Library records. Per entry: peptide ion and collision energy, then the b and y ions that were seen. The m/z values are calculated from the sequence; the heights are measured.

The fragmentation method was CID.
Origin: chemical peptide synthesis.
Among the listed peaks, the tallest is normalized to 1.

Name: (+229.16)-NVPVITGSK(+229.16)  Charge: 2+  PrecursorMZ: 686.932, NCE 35
[344.213]=0.32 "b(1)"
[376.276]=0.05 "y(1)"
[443.282]=0.43 "b(2)"
[463.308]=0.02 "y(2)"
[520.329]=0.09 "y(3)"
[540.334]=0.02 "b(3)"
[621.377]=0.18 "y(4)"
[639.403]=0.06 "b(4)"
[734.461]=0.10 "y(5)"
[752.487]=0.09 "b(5)"
[833.529]=0.04 "y(6)"
[853.534]=0.04 "b(6)"
[910.556]=0.01 "b(7)"
[930.582]=1.00 "y(7)"
[997.588]=0.02 "b(8)"
[1029.651]=0.08 "y(8)"

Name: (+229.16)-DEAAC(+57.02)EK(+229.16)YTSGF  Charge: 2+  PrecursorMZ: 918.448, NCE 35
[345.197]=0.45 "b(1)"
[474.240]=0.56 "b(2)"
[545.277]=0.40 "b(3)"
[616.314]=0.35 "b(4)"
[631.826]=0.95 "b(7)++"
[713.358]=0.83 "b(8)++"
[746.353]=0.02 "y(11)++"
[763.882]=1.00 "b(9)++"
[776.345]=0.36 "b(5)"
[807.398]=0.53 "b(10)++"
[835.908]=0.87 "b(11)++"
[905.387]=0.27 "b(6)"
[931.509]=0.51 "y(6)"
[1060.551]=0.23 "y(7)"
[1220.582]=0.41 "y(8)"
[1262.645]=0.11 "b(7)"
[1291.619]=0.43 "y(9)"
[1362.656]=0.49 "y(10)"
[1425.708]=0.05 "b(8)"
[1491.699]=0.36 "y(11)"

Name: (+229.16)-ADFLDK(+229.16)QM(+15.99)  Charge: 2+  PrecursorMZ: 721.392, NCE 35
[301.207]=0.10 "b(1)"
[416.234]=0.50 "b(2)"
[574.839]=0.20 "b(6)++"
[638.869]=0.60 "b(7)++"
[651.370]=0.50 "y(3)"
[676.387]=0.10 "b(4)"
[791.414]=1.00 "b(5)"
[1026.549]=0.30 "y(6)"

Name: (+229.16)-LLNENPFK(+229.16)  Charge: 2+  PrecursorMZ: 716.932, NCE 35
[343.254]=0.48 "b(1)"
[376.276]=0.42 "y(1)"
[456.338]=0.34 "b(2)"
[489.266]=0.12 "y(6)++"
[523.344]=0.08 "y(2)"
[570.381]=0.29 "b(3)"
[620.397]=1.00 "y(3)"
[699.424]=0.76 "b(4)"
[734.440]=0.59 "y(4)"
[813.467]=0.83 "b(5)"
[863.482]=0.20 "y(5)"
[910.520]=0.06 "b(6)"
[977.525]=0.47 "y(6)"
[1057.588]=0.21 "b(7)"
[1090.609]=0.47 "y(7)"

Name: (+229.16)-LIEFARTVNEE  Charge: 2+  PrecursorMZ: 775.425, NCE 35
[343.254]=0.45 "b(1)"
[374.185]=0.02 "y(6)++"
[391.146]=0.03 "y(3)"
[456.338]=0.29 "b(2)"
[480.297]=0.15 "b(6)++"
[490.214]=0.02 "y(4)"
[530.821]=0.08 "b(7)++"
[547.759]=0.01 "y(9)++"
[580.355]=0.12 "b(8)++"
[585.381]=0.57 "b(3)"
[591.262]=0.02 "y(5)"
[637.377]=0.47 "b(9)++"
[701.898]=1.00 "b(10)++"
[732.449]=0.31 "b(4)"
[747.363]=0.13 "y(6)"
[803.486]=0.25 "b(5)"
[818.400]=0.23 "y(7)"
[959.588]=0.07 "b(6)"
[965.469]=0.70 "y(8)"
[1060.635]=0.07 "b(7)"
[1094.511]=0.57 "y(9)"
[1159.704]=0.09 "b(8)"
[1207.595]=0.95 "y(10)"
[1273.747]=0.04 "b(9)"

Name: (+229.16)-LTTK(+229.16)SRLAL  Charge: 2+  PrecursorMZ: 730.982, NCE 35
[316.223]=0.04 "y(3)"
[343.254]=0.32 "b(1)"
[444.302]=0.11 "b(2)"
[451.807]=0.05 "b(4)++"
[458.811]=0.04 "y(6)++"
[472.324]=0.05 "y(4)"
[495.323]=0.03 "b(5)++"
[509.335]=0.06 "y(7)++"
[545.350]=0.06 "b(3)"
[559.356]=0.39 "y(5)"
[559.858]=0.07 "y(8)++"
[573.374]=0.84 "b(6)++"
[629.916]=0.60 "b(7)++"
[665.435]=1.00 "b(8)++"
[902.608]=0.10 "b(4)"
[916.614]=0.15 "y(6)"
[989.640]=0.06 "b(5)"
[1017.662]=0.27 "y(7)"
[1118.709]=0.78 "y(8)"
[1258.825]=0.02 "b(7)"

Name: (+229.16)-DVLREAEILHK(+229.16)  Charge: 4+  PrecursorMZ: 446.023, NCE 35
[257.171]=0.50 "y(2)++"
[313.713]=0.07 "y(3)++"
[345.197]=0.17 "b(1)"
[357.229]=0.04 "b(4)++"
[370.255]=0.09 "y(4)++"
[376.276]=0.50 "y(1)"
[421.750]=0.02 "b(5)++"
[434.776]=0.02 "y(5)++"
[457.269]=0.04 "b(6)++"
[469.272]=0.09 "b(10)+++"
[470.295]=0.04 "y(6)++"
[479.631]=0.42 "y(10)+++"
[513.335]=0.38 "y(2)"
[521.790]=0.51 "b(7)++"
[534.816]=0.04 "y(7)++"
[557.350]=0.02 "b(3)"
[578.332]=0.58 "b(8)++"
[612.867]=0.01 "y(8)++"
[626.419]=0.03 "y(3)"
[634.874]=1.00 "b(9)++"
[703.404]=0.01 "b(10)++"
[1042.573]=0.01 "b(7)"
[1155.657]=0.01 "b(8)"

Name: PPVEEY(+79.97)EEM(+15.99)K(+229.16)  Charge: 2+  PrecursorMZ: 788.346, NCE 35
[294.181]=0.08 "b(3)"
[376.276]=0.22 "y(1)"
[423.224]=0.23 "b(4)"
[523.311]=0.14 "y(2)"
[552.266]=0.12 "b(5)"
[641.759]=0.04 "y(7)++"
[652.354]=0.15 "y(3)"
[691.293]=0.05 "y(8)++"
[739.820]=1.00 "y(9)++"
[781.396]=0.05 "y(4)"
[795.296]=0.04 "b(6)"
[924.339]=0.11 "b(7)"
[1024.426]=0.18 "y(5)"
[1053.381]=0.14 "b(8)"
[1153.469]=0.11 "y(6)"
[1200.417]=0.16 "b(9)"
[1282.511]=0.02 "y(7)"
[1381.580]=0.04 "y(8)"
[1478.632]=0.02 "y(9)"

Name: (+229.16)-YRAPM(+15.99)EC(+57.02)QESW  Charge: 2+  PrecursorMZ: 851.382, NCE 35
[292.129]=0.02 "y(2)"
[393.234]=0.01 "b(1)"
[497.255]=0.02 "b(6)++"
[549.230]=0.07 "y(4)"
[620.372]=0.06 "b(3)"
[641.299]=0.06 "b(8)++"
[705.821]=0.37 "b(9)++"
[709.261]=0.04 "y(5)"
[717.424]=0.40 "b(4)"
[749.337]=1.00 "b(10)++"
[838.304]=0.01 "y(6)"
[864.460]=0.01 "b(5)"
[993.503]=0.06 "b(6)"
[1082.392]=0.04 "y(8)"
[1153.533]=0.04 "b(7)"
[1281.592]=0.03 "b(8)"
[1309.530]=0.03 "y(10)"
[1410.634]=0.03 "b(9)"
[1497.666]=0.08 "b(10)"

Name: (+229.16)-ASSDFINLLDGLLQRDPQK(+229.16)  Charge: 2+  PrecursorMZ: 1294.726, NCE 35
[376.276]=0.05 "y(1)"
[388.239]=0.01 "b(2)"
[475.271]=0.02 "b(3)"
[504.334]=0.01 "y(2)"
[590.298]=0.36 "b(4)"
[601.387]=0.95 "y(3)"
[642.385]=0.10 "y(9)++"
[716.414]=0.05 "y(4)"
[737.367]=0.12 "b(5)"
[850.451]=0.18 "b(6)"
[870.004]=0.02 "y(13)++"
[872.515]=0.05 "y(5)"
[926.546]=0.02 "y(14)++"
[937.023]=0.01 "b(15)++"
[964.494]=0.21 "b(7)"
[994.536]=0.26 "b(16)++"
[1000.574]=0.39 "y(6)"
[1057.594]=0.01 "y(16)++"
[1077.578]=0.21 "b(8)"
[1101.110]=0.02 "y(17)++"
[1107.092]=0.03 "b(18)++"
[1113.658]=0.07 "y(7)"
[1144.626]=0.04 "y(18)++"
[1190.662]=0.16 "b(9)"
[1226.742]=0.02 "y(8)"
[1283.763]=1.00 "y(9)"
[1305.689]=0.79 "b(10)"
[1362.710]=0.04 "b(11)"
[1398.790]=0.22 "y(10)"
[1475.794]=0.05 "b(12)"
[1511.874]=0.09 "y(11)"
[1588.878]=0.04 "b(13)"
[1624.958]=0.06 "y(12)"
[1716.937]=0.04 "b(14)"
[1739.001]=0.09 "y(13)"
[1852.085]=0.03 "y(14)"
[1873.038]=0.05 "b(15)"
[1988.065]=0.90 "b(16)"
[1999.154]=0.16 "y(15)"

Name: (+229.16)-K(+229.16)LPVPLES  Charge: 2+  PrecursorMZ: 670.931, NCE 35
[235.092]=0.01 "y(2)"
[445.229]=0.22 "y(4)"
[448.820]=0.72 "b(4)++"
[497.347]=0.07 "b(5)++"
[544.298]=0.01 "y(5)"
[553.889]=0.32 "b(6)++"
[587.428]=0.16 "b(1)"
[618.410]=1.00 "b(7)++"
[641.350]=0.12 "y(6)"
[700.512]=0.21 "b(2)"
[754.435]=0.03 "y(7)"
[797.565]=0.02 "b(3)"
[896.633]=0.56 "b(4)"
[1106.770]=0.01 "b(6)"

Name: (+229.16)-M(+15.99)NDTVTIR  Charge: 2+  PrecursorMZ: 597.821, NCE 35
[175.119]=0.17 "y(1)"
[288.203]=0.08 "y(2)"
[295.187]=0.01 "y(5)++"
[352.701]=0.03 "y(6)++"
[377.206]=0.15 "b(1)"
[389.251]=0.08 "y(3)"
[409.722]=0.02 "y(7)++"
[488.319]=0.12 "y(4)"
[491.249]=0.11 "b(2)"
[606.275]=1.00 "b(3)"
[704.394]=0.09 "y(6)"
[707.323]=0.10 "b(4)"
[806.392]=0.25 "b(5)"
[818.437]=0.24 "y(7)"
[907.439]=0.24 "b(6)"
[1020.523]=0.39 "b(7)"

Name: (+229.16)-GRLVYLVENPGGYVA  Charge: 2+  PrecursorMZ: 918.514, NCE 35
[443.293]=0.01 "b(2)"
[466.230]=0.02 "y(5)"
[515.834]=0.03 "b(7)++"
[556.377]=0.01 "b(3)"
[563.282]=0.13 "y(6)"
[580.355]=0.08 "b(8)++"
[637.377]=0.18 "b(9)++"
[655.445]=0.05 "b(4)"
[677.325]=0.03 "y(7)"
[685.903]=0.04 "b(10)++"
[714.414]=0.05 "b(11)++"
[742.925]=0.44 "b(12)++"
[806.368]=0.02 "y(8)"
[818.509]=0.06 "b(5)"
[824.456]=1.00 "b(13)++"
[873.991]=0.77 "b(14)++"
[931.593]=0.07 "b(6)"
[1030.661]=0.13 "b(7)"
[1159.704]=0.16 "b(8)"
[1181.584]=0.01 "y(11)"
[1273.747]=0.27 "b(9)"
[1427.821]=0.01 "b(11)"
[1484.842]=0.02 "b(12)"
[1647.906]=0.01 "b(13)"